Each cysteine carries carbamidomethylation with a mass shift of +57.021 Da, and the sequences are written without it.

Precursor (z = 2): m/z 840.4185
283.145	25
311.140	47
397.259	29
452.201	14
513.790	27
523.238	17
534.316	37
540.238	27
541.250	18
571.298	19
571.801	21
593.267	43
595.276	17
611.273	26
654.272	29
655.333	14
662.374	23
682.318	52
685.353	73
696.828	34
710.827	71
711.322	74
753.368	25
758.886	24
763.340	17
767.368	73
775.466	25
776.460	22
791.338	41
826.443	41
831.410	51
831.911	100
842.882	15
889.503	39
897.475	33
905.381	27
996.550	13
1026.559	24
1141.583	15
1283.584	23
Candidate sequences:
  YFIDDHNLQHHLK 0.99
Modified residues: none; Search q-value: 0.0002; Order not shown by the fragments: I3-D4
Interpreted peaks: {"a2": 283.145, "b2": 311.140, "y3": 397.259, "y8(2+)": 513.790, "y4": 534.316, "y9(2+)": 571.298, "y9(2+) M+1": 571.801, "b5": 654.272, "y5": 662.374, "y11(2+)": 685.353, "b11(2+)": 710.827, "b11(2+) M+1": 711.322, "y12(2+)": 758.886, "a6": 763.340, "b12(2+)": 767.368, "y6": 775.466, "b6": 791.338, "p-H2O(2+)": 831.410, "p-NH3(2+)": 831.911, "y7": 889.503, "b7": 905.381, "y8": 1026.559, "y9": 1141.583, "b10": 1283.584}

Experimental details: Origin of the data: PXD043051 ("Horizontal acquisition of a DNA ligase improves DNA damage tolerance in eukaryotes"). The sample material stems from Adineta vaga. Enzymatic digestion was performed using trypsin. Mass spectrometer: timsTOF Pro.